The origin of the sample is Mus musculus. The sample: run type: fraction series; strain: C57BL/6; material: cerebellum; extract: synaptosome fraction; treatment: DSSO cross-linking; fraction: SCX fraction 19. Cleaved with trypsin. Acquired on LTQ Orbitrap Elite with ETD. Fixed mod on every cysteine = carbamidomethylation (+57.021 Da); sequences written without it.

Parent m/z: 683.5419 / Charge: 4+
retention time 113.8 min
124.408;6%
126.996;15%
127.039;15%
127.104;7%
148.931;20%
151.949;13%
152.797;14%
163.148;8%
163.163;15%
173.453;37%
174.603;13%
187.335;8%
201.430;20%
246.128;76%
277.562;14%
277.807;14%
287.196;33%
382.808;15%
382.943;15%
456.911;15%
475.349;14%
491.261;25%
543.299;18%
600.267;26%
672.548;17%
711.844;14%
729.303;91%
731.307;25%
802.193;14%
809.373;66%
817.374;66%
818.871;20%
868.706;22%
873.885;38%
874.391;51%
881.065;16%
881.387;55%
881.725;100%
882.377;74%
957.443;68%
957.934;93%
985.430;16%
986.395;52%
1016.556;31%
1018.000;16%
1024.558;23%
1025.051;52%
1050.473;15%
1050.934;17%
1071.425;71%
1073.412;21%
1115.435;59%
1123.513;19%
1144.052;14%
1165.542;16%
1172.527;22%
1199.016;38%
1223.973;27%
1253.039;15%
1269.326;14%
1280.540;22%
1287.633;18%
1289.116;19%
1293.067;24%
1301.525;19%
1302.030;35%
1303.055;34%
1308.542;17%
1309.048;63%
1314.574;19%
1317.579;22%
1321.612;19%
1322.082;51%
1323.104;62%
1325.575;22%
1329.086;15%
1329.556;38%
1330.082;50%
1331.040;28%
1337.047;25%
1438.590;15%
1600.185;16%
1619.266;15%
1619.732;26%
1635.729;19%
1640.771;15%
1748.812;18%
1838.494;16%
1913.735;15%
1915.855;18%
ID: MPCPPECPESLHDLMCQCWRK
Est. probability: 0.90
Calculated monoisotopic mass: 2730.1303 Da
Precursor error: +3.0 ppm
Cleavages seen: 8 of 20
Organism: Mus musculus
Neutral mass: 2730.138 Da
Order not shown by the fragments: M1-P2, C3-P5, C7-P8, S10-H12, D13-W19
Annotation:
mz,ion
287.196,z2
1280.540,z9
809.373,z12++
873.885,z13++
246.128,c2
600.267,c5
729.303,c6
986.395,c8
1115.435,c9
1301.525,c20++
874.391,z13++ isotope
1302.030,c20++ isotope